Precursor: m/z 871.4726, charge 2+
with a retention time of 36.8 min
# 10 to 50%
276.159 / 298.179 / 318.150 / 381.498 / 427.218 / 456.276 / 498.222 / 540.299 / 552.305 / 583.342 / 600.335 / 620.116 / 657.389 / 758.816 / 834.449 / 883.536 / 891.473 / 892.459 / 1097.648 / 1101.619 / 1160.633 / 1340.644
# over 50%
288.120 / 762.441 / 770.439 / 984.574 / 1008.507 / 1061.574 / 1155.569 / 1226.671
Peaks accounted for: y6 at 600.335, y8 +GL at 770.439, y9 +L at 883.536, y10 +T at 984.574, y11 +L at 1097.648, y15++ at 762.441, int(PTV) at 298.179, int(PTVE) at 427.218, int(PTVEL) at 540.299
Proposed sequence: SMPTVELTLGLADGLPK
Estimated probability: 0.90
Mods: none
Precursor error: -1.4 ppm
Matched intensity: 32%
Backbone bonds with an ion: 6 of 16
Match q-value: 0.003
Protein match: histidine kinase (hsfB, Q1D1F8)
Precursor neutral mass: 1740.931 Da
Order not shown by the fragments: S1-M2, P3-E6, G10-L11, A12-K17
Likely also present: SEALNAFGNDAVYIEK [z=2] - b3 at 288.120, y4 at 552.305, y9 at 1008.507, y10 at 1155.569, y12 at 1340.644

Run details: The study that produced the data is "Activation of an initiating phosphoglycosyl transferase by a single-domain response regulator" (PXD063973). The origin of the sample is Myxococcus xanthus DK 1622. Protease: trypsin. The fragmentation method was HCD, and the measurements were made on Orbitrap Exploris 480.